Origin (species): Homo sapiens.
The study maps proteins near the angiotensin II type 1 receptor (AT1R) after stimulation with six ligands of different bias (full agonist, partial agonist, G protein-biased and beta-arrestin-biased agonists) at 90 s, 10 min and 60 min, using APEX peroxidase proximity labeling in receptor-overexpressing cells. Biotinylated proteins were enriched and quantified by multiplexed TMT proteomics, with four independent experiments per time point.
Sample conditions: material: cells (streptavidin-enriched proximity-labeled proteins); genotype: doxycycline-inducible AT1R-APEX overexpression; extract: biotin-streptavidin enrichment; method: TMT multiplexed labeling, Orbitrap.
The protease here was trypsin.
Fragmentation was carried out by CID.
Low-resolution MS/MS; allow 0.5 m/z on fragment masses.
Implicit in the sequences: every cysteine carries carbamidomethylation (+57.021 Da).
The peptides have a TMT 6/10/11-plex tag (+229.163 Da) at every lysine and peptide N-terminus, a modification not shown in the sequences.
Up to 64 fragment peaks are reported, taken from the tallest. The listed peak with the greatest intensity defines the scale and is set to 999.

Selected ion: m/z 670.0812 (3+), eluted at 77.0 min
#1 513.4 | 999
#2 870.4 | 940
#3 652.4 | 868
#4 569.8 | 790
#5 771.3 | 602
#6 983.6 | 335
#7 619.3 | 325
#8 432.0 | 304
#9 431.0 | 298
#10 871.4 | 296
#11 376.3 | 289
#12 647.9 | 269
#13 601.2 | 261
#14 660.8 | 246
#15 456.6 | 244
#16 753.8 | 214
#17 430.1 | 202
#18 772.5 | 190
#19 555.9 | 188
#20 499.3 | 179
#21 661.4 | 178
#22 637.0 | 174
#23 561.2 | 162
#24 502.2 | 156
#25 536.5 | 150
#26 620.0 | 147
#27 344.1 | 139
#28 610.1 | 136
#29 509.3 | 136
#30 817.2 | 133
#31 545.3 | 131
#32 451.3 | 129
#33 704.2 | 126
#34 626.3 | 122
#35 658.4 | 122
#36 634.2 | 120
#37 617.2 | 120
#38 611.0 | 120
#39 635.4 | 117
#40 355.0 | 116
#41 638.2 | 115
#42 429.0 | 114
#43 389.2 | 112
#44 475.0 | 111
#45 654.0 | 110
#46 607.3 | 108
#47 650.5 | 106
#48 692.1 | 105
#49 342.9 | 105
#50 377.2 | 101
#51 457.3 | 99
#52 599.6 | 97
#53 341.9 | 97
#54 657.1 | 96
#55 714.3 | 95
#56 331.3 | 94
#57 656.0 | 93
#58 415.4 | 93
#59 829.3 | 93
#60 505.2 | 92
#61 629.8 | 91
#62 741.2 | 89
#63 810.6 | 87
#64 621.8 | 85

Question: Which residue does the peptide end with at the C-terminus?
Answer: Arginine [R].

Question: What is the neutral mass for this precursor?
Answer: 2007.222 Da, obtained as 3 × (m/z − 1.00728).

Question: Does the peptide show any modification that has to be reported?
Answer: Nope.

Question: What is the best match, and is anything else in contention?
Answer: GLHFNNLIVGLVLLTR
Assignment confidence: 99%

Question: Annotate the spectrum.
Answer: y3 (389.2), b6^2+ (456.6), y4 (502.2), b7^2+ (513.4), b8^2+ (569.8), y5 (601.2), b9^2+ (619.3), b10^2+ (647.9), y6 (714.3), b12^2+ (753.8), y7 (771.3), y7 isotope (772.5), b13^2+ (810.6), y8 (870.4), y8 isotope (871.4), y9 (983.6)

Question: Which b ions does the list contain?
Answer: b6, b7, b8, b9, b10, b12 and b13.